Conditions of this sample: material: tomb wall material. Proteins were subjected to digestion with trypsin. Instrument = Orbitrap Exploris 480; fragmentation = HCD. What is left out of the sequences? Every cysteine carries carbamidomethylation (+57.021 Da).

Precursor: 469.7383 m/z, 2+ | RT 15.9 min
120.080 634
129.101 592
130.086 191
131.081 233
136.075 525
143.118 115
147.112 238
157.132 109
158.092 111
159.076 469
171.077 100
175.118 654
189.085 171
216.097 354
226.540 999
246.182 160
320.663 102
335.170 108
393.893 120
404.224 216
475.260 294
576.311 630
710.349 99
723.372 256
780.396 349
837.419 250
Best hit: TGGFTAGTAR
Confidence in the match: very strong, 99%
Monoisotopic mass: 937.4617 Da | Error: +0.3 ppm | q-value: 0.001 | Precursor neutral mass: 937.462 Da | Order not fixed by the main ion series: G7-A9
Marked peaks:
ion	m/z
imm(F)	120.08
a2	131.08
y1-17	158.09
b2	159.08
y1	175.12
b3	216.10
y4	404.22
y5	475.26
y6	576.31
y7	723.37
y8	780.40
y9	837.42